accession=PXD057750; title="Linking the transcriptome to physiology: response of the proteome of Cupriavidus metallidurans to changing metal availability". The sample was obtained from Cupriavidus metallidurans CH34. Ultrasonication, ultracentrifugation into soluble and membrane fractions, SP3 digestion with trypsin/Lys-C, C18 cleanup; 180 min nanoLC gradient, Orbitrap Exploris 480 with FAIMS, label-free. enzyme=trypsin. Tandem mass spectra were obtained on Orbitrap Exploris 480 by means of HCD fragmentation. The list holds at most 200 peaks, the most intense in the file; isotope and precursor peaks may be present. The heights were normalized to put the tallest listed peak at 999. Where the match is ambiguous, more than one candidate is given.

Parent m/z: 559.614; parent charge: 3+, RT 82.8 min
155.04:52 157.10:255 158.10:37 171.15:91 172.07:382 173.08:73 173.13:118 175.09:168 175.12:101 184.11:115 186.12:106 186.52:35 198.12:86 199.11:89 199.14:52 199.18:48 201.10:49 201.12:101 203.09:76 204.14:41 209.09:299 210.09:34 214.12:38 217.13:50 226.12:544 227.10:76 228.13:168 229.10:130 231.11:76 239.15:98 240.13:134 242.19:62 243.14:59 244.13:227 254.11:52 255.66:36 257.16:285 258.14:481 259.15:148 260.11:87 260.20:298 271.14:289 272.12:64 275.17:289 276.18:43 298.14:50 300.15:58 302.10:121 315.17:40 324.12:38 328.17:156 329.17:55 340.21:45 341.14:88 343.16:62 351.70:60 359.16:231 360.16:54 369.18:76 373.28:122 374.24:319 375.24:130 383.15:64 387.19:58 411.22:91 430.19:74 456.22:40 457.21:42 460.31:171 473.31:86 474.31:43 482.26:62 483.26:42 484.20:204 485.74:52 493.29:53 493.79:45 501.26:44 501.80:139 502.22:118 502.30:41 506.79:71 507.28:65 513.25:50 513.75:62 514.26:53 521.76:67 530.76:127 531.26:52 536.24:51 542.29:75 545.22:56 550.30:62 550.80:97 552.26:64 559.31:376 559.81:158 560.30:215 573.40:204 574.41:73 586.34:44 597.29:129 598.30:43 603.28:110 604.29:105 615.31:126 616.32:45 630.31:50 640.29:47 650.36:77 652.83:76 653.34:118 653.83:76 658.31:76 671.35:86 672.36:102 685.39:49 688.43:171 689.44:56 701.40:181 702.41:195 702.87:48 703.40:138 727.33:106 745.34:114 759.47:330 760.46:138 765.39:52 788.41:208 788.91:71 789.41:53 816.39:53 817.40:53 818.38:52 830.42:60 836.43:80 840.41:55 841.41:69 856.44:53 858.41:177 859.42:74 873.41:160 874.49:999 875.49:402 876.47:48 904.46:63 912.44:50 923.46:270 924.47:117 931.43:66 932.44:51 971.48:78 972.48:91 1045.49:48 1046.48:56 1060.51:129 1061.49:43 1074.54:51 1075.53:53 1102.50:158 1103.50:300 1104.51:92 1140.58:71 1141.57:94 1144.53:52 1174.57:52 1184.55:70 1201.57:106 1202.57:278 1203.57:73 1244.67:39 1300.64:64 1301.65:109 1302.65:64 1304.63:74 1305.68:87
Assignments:
175.12	y1 +R
650.36	y5
765.39	y6 +D
836.43	y7 +A
923.46	y8 +S
1060.51	y9 +H
530.76	y9²⁺
1304.63	y11 +PF
652.83	y11²⁺
203.09	b2 +MA
260.11	b3 +G
841.41	b8
912.44	b9 +A
521.76	y9-H2O²⁺
175.09	a2
924.47	y8 isotope
Sequences that fit:
1. MAGIPFHSADQYLAR | 90%
Modifications: none | Theoretical neutral mass: 1675.8141 Da | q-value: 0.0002 | Organism: Cupriavidus metallidurans